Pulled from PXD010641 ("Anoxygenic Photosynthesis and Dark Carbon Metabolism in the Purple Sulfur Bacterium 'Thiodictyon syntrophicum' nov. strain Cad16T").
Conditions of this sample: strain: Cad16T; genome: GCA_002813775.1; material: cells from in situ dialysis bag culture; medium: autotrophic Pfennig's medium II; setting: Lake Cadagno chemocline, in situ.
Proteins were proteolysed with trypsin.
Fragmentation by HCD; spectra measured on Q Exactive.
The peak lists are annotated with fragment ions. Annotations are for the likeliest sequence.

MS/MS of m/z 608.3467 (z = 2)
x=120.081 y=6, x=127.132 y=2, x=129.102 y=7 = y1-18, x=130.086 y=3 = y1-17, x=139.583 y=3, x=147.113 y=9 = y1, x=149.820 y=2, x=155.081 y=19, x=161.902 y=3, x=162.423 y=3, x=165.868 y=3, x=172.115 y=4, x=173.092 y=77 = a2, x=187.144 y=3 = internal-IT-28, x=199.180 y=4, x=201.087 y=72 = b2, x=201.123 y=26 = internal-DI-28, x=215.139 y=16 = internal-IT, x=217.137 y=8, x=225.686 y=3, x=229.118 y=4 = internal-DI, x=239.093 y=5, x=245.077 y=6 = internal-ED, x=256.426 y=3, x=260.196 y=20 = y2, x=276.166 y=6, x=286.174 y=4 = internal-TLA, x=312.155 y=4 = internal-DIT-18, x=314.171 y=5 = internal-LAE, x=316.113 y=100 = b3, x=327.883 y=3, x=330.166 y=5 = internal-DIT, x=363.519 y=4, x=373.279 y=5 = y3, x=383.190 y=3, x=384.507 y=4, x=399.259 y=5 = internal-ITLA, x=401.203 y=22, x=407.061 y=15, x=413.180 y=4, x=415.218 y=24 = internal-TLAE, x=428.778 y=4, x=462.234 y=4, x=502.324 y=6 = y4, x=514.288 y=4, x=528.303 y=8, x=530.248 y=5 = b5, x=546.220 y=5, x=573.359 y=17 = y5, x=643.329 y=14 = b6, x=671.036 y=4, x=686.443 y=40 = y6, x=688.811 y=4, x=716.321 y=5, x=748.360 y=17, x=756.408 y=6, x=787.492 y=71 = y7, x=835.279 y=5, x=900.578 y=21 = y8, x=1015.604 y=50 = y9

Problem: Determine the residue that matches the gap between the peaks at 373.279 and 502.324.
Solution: Peak-to-peak difference 129.045; matches glutamate (E), residue mass 129.043.

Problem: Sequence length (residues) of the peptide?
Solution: 11 residues.

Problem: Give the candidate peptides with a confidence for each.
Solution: AEDITLAEILK [confident]

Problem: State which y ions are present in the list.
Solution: y1, y2, y3, y4, y5, y6, y7, y8 and y9.

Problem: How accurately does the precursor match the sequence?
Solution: The error is +2.5 ppm relative to the theoretical m/z of 608.3452.

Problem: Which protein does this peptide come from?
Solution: Arylsulfatase (THSYN_06980, A0A2K8U560), residues 119 to 129.

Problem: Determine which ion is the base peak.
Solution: The m/z 316.113 peak is b3, meaning the first 3 residues (AED), charge 1+.